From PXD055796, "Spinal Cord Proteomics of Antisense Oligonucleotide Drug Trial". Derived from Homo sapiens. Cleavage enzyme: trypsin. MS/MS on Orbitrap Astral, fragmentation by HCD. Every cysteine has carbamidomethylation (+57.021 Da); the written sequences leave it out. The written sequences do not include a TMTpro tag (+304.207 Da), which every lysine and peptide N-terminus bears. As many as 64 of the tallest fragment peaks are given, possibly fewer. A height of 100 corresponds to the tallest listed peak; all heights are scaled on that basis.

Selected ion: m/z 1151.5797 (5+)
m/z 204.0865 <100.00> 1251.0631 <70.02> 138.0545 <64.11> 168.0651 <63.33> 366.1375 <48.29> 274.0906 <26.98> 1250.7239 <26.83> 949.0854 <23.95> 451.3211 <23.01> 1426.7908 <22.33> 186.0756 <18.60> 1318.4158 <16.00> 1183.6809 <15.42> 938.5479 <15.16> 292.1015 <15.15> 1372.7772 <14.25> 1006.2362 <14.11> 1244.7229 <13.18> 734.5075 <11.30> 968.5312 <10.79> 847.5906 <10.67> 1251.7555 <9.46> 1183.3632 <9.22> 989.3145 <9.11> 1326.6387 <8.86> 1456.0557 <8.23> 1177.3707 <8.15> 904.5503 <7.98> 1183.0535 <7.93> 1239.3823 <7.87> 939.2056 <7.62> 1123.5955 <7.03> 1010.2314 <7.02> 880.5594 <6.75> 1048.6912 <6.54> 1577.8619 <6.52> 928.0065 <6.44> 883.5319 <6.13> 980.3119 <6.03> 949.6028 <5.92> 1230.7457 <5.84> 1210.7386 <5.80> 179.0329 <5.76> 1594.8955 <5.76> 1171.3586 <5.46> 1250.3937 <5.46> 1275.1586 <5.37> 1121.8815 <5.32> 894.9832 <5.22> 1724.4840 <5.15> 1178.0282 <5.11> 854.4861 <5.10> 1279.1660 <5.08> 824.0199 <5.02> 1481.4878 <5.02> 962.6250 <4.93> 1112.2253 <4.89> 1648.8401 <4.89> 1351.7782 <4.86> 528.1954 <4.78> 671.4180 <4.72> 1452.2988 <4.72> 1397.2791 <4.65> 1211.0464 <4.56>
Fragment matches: 451.32: y1 +K, 734.51: y4 +GLI, 847.59: y5 +I, 962.63: y6 +D, 824.02: b9^2, 880.56: b10^2 +L, 949.09: b11^2 +H, 938.55: b19^3, 1426.79: b20-H2O^2, 138.05: HexNAc fragment, 168.07: HexNAc-2H2O, 186.08: HexNAc-H2O, 204.09: HexNAc, 274.09: NeuAc-H2O, 292.10: NeuAc, 366.14: HexHexNAc, 528.20: Hex2HexNAc, 1183.05: Y0^3, 1250.72: Y1^3, 1318.42: Y2^3, 1251.06: Y1^3 M+1
Best candidate: QLVEIEKVVLHPN[Glycan:HexNAc4Hex5NeuAc2]YSQVDIGLIK as its M+2 isotope
Confidence: 0.90
Could also be: n/a
Chemical formula: C229[13C]21H411N39[15N]6O105
Monoisotopic mass: 5750.8731 Da
Bonds covered: 7 of 22
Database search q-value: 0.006
Species: Homo sapiens
Neutral mass: 5752.862 Da (M+2 peak)